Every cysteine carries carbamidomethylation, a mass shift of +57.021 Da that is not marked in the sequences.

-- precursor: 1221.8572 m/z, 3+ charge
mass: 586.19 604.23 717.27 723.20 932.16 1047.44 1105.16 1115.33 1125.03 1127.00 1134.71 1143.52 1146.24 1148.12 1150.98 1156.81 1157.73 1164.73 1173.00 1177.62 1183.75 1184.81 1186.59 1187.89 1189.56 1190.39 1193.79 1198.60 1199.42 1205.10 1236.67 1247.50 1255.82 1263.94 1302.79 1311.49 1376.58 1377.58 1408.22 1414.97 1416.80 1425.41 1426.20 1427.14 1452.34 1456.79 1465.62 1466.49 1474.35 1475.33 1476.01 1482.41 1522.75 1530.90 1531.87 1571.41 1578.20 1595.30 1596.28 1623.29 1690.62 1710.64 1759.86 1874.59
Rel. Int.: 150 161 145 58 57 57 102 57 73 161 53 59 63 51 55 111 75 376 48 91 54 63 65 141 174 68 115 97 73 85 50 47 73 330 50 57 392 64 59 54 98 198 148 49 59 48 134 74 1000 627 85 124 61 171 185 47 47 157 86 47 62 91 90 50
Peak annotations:
1143.52 y9
1690.62 y14
932.16 y16^2+ +TA
1255.82 y22^2+
1474.35 y26^2+
1530.90 y27^2+ +L
1595.30 y28^2+ +E
604.23 b5
717.27 b6 +L
586.19 b5-18
1148.12 b21-98^2+
1187.89 b21-18^2+
1183.75 b22-98^2+
1456.79 b26-18^2+
1710.64 b31-98^2+
1416.80 b26-98^2+ or y25-18^2+
1425.41 y26-98^2+ or y25^2+
Peptide: [Acetyl]-MITSELPVLQDSTNETTAHS[Phospho]DAGS[Phospho]ELEETEVK [very weak, 35%]; else [Acetyl]-MITSELPVLQDSTNETT[Phospho]AHSDAGS[Phospho]ELEETEVK [very weak, 10%]; else [Acetyl]-MITSELPVLQDS[Phospho]TNETTAHSDAGS[Phospho]ELEETEVK [very weak, 10%]; else [Acetyl]-MITSELPVLQDSTNET[Phospho]TAHSDAGS[Phospho]ELEETEVK [very weak, 5%]; else none of these [weak, 40%]
The fragments leave the site open.
Precursor neutral mass: 3662.550 Da

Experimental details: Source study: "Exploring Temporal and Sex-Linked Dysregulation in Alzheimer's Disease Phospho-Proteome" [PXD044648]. The sample was prepared from Mus musculus. Conditions of this sample: material: hippocampus; time: 9 months of age; extract: TiO2-enriched phosphopeptides. Proteins were cut into peptides with trypsin. Instrument: LTQ Orbitrap Elite (fragmentation by CID). Fragment tolerance: 0.5 m/z.